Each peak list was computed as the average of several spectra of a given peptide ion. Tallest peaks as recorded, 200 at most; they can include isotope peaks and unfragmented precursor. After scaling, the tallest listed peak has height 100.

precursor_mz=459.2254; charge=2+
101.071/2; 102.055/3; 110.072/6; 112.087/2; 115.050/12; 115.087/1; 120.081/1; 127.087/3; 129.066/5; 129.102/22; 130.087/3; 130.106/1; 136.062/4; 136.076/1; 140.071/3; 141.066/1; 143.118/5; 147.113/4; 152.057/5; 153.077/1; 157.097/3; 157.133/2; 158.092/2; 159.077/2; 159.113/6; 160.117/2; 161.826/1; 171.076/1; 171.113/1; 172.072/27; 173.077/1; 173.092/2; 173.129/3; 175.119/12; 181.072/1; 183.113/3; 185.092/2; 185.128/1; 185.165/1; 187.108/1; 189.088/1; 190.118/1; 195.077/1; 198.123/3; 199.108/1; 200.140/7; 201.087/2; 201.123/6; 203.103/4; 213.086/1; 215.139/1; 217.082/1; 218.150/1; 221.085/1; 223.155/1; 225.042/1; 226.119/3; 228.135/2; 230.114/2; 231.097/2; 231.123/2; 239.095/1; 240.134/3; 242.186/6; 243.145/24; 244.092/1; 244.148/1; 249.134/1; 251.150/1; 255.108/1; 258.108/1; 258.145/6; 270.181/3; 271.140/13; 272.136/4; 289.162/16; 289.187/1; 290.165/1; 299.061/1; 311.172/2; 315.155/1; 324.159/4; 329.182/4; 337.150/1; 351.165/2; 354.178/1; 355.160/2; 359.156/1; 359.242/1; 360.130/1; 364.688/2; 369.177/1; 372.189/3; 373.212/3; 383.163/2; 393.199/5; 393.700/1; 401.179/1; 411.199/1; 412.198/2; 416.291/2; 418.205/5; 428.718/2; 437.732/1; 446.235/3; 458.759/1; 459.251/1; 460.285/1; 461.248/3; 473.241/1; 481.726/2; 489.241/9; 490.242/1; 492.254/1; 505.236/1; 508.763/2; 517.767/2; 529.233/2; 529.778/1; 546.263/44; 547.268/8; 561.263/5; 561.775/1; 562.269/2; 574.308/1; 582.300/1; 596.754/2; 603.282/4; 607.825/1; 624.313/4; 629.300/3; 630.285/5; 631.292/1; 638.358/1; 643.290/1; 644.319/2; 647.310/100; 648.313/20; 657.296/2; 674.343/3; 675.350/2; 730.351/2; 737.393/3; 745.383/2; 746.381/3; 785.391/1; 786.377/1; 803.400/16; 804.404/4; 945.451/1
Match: (carb)-AGVTGAENR
Conf.: secure
Not ruled out: nothing close
PTMs: carbamylation on the N-terminus; Formula: C35H60N14O15; Calculated mass: 916.4363 Da; Share of listed intensity explained: 69%; Cleavages seen: 8 of 8; Protein match: Tryptophan synthase alpha chain (trpA, P0A877); Residues: 180-188; Residues the ladder does not order: none
Marked peaks:
m/z 101.071: int. GA-CO
m/z 102.055: imm(E)
m/z 112.087: imm(R-NH3)
m/z 115.050: b1
m/z 129.066: int. GA
m/z 129.102: int. GV-CO
m/z 130.106: int. GV-CO isotope
m/z 141.066: int. TG-H2O
m/z 157.097: int. GV
m/z 158.092: y1-NH3
m/z 159.077: int. TG
m/z 172.072: b2
m/z 173.077: b2 isotope
m/z 173.092: int. AE-CO
m/z 173.129: int. VT-CO
m/z 175.119: y1
m/z 183.113: int. VT-H2O
m/z 201.087: int. AE
m/z 201.123: int. VT
m/z 230.114: int. TGA
m/z 240.134: int. GVT-H2O
m/z 243.145: a3
m/z 244.092: int. EN
m/z 244.148: a3 isotope
m/z 258.108: int. GAE
m/z 258.145: int. GVT
m/z 271.140: b3
m/z 272.136: y2-NH3
m/z 289.162: y2
m/z 290.165: y2 isotope
m/z 315.155: y6-H2O 2+
m/z 324.159: y6 2+
m/z 329.182: int. VTGA
m/z 354.178: b4-H2O
m/z 359.156: int. TGAE
m/z 364.688: y7-H2O 2+
m/z 372.189: b4
m/z 393.199: y8-H2O 2+
m/z 393.700: y8-H2O 2+ isotope
m/z 401.179: y3-NH3
m/z 411.199: b5-H2O
m/z 418.205: y3
m/z 489.241: y4
m/z 490.242: y4 isotope
m/z 529.233: y5-NH3
m/z 546.263: y5
m/z 547.268: y5 isotope
m/z 630.285: y6-NH3
m/z 631.292: y6-NH3 isotope
m/z 647.310: y6
m/z 648.313: y6 isotope
m/z 746.381: y7
m/z 785.391: y8-H2O
m/z 786.377: y8-NH3
m/z 803.400: y8
m/z 804.404: y8 isotope

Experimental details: The sample analysed here came from Escherichia coli. The method of fragmentation was HCD.